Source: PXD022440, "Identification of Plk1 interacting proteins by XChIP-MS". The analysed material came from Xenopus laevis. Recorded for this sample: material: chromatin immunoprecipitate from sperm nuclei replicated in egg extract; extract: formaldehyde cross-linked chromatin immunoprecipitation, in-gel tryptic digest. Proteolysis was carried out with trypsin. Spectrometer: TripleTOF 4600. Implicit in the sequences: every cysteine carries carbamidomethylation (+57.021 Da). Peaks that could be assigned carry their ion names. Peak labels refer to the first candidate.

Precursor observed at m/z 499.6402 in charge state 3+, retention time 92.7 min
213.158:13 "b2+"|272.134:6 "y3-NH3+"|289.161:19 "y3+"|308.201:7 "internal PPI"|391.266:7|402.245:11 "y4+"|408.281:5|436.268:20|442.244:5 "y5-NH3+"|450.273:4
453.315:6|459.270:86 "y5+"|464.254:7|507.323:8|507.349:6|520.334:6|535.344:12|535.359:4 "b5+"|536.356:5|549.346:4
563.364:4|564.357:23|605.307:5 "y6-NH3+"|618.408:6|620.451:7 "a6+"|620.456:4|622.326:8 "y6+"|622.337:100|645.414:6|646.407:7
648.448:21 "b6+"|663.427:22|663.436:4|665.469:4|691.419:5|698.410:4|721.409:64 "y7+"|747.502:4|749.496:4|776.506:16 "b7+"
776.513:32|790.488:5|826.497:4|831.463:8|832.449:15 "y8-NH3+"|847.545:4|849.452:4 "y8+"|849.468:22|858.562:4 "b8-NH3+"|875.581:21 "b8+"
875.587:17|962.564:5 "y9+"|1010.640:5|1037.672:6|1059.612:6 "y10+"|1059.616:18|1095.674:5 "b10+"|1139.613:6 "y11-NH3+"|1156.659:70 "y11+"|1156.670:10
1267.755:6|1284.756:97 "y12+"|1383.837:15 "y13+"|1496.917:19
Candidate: LVKPPIQVYGLGGR, 0.99
PTMs: none | Chemical formula: C70H117N19O17 | Theoretical neutral mass: 1495.8875 Da | Mass error: +7.5 ppm | Observed mass: 1495.899 Da | Residues the ladder does not order: G12-R14